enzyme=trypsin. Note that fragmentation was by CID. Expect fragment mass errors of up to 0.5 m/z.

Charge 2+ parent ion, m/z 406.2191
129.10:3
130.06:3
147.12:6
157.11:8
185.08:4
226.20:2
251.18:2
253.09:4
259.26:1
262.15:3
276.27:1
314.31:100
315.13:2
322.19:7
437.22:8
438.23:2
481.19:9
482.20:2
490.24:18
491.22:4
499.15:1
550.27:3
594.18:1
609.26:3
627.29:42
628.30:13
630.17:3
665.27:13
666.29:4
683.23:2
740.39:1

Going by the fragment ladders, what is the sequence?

In neutral form, the 2+ precursor at m/z 406.2191 has a mass of 810.424 Da.

Start at 19.018 (water plus a proton) and follow the y series from the C-terminus:
y1 147.12: +128.10 = K/Q
y2 262.15: +115.03 = D
y4 490.24: +228.09 = possibly D + L/I, or E + V, or M + P, or N + N (order not shown)
y5 627.29: +137.05 = H
Last y -> MH+ (whole peptide): 184.14 = possibly A + L/I, or P + S (order not shown)

b series, N-terminal end first, starting from the mass of a proton (1.007):
b2 185.08: +184.07 = possibly A + L/I, or P + S (order not shown)
b3 322.19: +137.11 = H
b4 437.22: +115.03 = D
b5 550.27: +113.05 = L/I
b6 665.27: +115.00 = D
Remaining mass between the last b ion and MH+ - H2O: 128.15 = K/Q

These singly charged ions give only part of the sequence: [gap 184.07]HDLD(K/Q). Read L as L or I.

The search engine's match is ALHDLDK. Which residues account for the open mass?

184.07 Da is AL, whose residues add up to 184.121.
The whole peptide comes to 810.424 Da, against 810.424 measured.

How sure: confident
Interpreted peaks: y5(2+) at 314.31 | y5 at 627.29 | y4 at 490.24 | b6 at 665.27 | y5 isotope at 628.30 | a2 at 157.11 | b4 at 437.22 | b3 at 322.19 | y1 at 147.12 | b6 isotope at 666.29 | b2 at 185.08 | y4 isotope at 491.22 | y2 at 262.15 | b5 at 550.27 | y1-17 at 130.06 | y5-18 at 609.26 | y1-18 at 129.10 | b4 isotope at 438.23